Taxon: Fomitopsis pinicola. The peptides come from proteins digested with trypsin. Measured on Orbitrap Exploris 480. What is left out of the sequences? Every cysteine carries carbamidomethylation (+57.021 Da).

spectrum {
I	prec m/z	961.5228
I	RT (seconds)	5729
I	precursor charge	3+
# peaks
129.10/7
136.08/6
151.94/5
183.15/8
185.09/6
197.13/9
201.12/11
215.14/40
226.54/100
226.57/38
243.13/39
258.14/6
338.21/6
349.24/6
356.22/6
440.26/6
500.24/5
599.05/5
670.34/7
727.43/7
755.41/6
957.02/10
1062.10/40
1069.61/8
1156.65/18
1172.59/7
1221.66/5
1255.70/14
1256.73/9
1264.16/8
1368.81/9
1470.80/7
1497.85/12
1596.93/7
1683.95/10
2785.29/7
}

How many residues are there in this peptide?
Length: 25 residues.

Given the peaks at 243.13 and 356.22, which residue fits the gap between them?
The spacing of 113.09 matches leucine or isoleucine (L/I), whose residue mass is 113.08.

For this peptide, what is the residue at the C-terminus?
Lysine, symbol K.

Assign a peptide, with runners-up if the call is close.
{"EIISDTTPITQSVELVSWRPLLEQK": 0.99}

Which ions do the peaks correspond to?
129.10,y1-H2O+
201.12,int IS
215.14,a2+
243.13,b2+
258.14,y2-NH3+
338.21,b3-H2O+
356.22,b3+
727.43,y6+
957.02,y16++
1062.10,y18++
1069.61,y8+
1156.65,y9+
1255.70,y10+
1264.16,y22++
1368.81,y11+
1497.85,y12+
1596.93,y13+
1683.95,y14+

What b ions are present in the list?
b2 and b3.

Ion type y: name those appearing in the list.
y6, y8, y9, y10, y11, y12, y13, y14, y16, y18 and y22.

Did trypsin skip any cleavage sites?
Missed cleavages: none.